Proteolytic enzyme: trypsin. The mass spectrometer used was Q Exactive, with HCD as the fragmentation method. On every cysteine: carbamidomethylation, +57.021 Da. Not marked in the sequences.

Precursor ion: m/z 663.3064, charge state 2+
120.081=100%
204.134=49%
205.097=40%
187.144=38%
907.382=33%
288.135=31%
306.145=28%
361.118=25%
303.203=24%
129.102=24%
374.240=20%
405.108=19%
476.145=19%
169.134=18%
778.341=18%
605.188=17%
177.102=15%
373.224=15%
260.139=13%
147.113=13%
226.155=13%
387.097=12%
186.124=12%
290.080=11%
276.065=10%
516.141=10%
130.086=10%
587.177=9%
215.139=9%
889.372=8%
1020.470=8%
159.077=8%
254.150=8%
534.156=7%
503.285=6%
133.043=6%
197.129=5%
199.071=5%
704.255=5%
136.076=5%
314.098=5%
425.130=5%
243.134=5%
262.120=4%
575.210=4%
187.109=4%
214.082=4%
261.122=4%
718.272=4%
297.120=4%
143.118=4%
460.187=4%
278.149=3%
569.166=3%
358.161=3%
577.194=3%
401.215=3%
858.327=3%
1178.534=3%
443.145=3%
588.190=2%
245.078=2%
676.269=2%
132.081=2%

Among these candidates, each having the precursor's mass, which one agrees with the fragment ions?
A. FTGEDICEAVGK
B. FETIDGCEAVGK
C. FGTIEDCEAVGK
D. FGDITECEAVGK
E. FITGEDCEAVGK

The answer is C. Matching the b and y ions to the spectrum gives 8 for A, 6 for B, 11 for C, 7 for D and 8 for E.

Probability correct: 99%
Labelled peaks:
120.081 immonium F
129.102 y1-H2O
130.086 y1-NH3
133.043 immonium C(cam)
147.113 y1
159.077 internal GT
177.102 a2
186.124 y2-H2O
187.109 y2-NH3
187.144 internal TI-CO
197.129 internal TI-H2O
204.134 y2
205.097 b2
215.139 internal TI
243.134 internal IE
245.078 internal ED
276.065 internal DC
278.149 a3
288.135 b3-H2O
290.080 internal CE
303.203 y3
306.145 b3
358.161 internal IED
361.118 internal CEA
374.240 y4
387.097 internal EDC-H2O
401.215 b4-H2O
405.108 internal EDC
460.187 internal CEAV
476.145 internal DCEA
503.285 y5
778.341 y7
889.372 y8-H2O
907.382 y8
1020.470 y9
1178.534 y11